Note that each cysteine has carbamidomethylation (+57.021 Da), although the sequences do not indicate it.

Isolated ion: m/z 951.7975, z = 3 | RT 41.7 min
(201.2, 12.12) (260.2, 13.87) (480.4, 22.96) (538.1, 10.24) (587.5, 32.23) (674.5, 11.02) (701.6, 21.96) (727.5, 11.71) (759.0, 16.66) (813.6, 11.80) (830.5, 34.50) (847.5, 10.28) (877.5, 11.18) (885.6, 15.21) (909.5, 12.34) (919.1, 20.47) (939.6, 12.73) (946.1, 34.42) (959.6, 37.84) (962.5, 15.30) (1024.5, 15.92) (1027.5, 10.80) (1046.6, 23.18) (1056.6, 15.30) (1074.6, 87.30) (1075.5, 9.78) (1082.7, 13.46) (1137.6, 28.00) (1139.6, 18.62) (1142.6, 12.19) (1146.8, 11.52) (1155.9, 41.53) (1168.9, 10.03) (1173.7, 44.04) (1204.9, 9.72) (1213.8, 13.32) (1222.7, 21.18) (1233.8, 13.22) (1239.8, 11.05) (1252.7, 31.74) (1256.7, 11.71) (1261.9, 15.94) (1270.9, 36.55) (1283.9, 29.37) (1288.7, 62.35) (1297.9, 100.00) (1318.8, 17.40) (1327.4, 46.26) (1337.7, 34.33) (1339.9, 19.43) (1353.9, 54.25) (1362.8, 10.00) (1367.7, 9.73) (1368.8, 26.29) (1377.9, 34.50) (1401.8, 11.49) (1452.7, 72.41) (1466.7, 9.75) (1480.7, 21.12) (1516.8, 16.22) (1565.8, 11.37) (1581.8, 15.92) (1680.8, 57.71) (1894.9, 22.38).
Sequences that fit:
1. VTLDDFRDLFDDLDVDEGVREELK (confidence 99%)
Modifications: none
Monoisotopic mass: 2852.3716 Da
Mass error: -0.3 ppm
Cleavages seen: 17 of 23
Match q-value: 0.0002
Fragment ions:
b2 201.2
y2 260.2
y8(2+) 480.4
y9(2+) 538.1
y10(2+) 587.5
y5 674.5
y12(2+) 701.6
y13(2+) 759.0
y7-17 813.6
y7 830.5
b7 847.5
y23(3+) 919.1
p-18(3+) 946.1
y8 959.6
b8 962.5
y9-18 1056.6
y9 1074.6
y19-18(2+) 1146.8
y19(2+) 1155.9
b20(2+) 1168.9
y10 1173.7
b10 1222.7
y21(2+) 1270.9
y11 1288.7
b22(2+) 1297.9
y22(2+) 1327.4
b11 1337.7
y23-18(2+) 1368.8
y23(2+) 1377.9
y12 1401.8
b12 1452.7
y13 1516.8
b13 1565.8
b14 1680.8
b16 1894.9

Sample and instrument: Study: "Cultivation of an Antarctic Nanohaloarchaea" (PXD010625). Sample conditions: run type: fraction series; organism: Candidatus Nanohaloarchaeum antarcticus with Halorubrum lacusprofundi (enrichment co-culture); material: cells (whole cell protein extract); extract: SDS-PAGE gel slice, in-gel trypsin digest; fraction: gel slice 52-95 kDa. The peptides come from proteins digested with trypsin. Run on Orbitrap Fusion Lumos. Fragments were measured at unit resolution, so match them within 0.5 m/z.